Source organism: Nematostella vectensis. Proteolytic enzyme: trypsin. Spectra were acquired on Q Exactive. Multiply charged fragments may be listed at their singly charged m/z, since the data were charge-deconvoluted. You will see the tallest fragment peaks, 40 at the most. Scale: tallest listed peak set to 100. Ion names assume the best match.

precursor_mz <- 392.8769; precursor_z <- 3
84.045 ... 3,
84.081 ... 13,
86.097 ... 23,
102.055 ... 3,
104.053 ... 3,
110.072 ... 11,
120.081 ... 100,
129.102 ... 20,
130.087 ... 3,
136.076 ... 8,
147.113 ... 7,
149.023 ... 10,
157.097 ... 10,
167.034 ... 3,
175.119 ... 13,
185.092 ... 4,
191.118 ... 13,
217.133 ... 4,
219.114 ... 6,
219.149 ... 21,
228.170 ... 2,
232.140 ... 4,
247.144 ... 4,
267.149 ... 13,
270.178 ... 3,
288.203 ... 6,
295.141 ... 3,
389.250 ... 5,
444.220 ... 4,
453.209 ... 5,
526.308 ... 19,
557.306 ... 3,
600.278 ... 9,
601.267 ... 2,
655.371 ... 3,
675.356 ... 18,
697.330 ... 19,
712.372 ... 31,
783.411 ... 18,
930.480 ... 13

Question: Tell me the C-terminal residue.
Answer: R, that is, arginine.

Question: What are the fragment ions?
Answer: 120.081 is immonium F; 712.372 is y6; 86.097 is immonium L/I; 219.149 is a2; 526.308 is y4; 783.411 is y7; 930.480 is y8; 191.118 is internal FA-CO; 267.149 is internal FF-CO; 175.119 is y1; 110.072 is immonium H; 288.203 is y2; 219.114 is internal FA; 389.250 is y3; 247.144 is b2; 295.141 is internal FF; 102.055 is immonium E; 84.045 is immonium E-H2O

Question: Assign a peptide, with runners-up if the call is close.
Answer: VFFAGEHTIR - 0.99

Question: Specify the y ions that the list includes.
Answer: y1, y2, y3, y4, y6, y7 and y8.

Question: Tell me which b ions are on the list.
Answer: b2.

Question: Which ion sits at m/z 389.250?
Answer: Ion y3 is the peak at m/z 389.250: the last 3 residues (TIR), charge 1+.

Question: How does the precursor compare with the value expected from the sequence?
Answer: The expected m/z is 392.8769, making the error +0.1 ppm.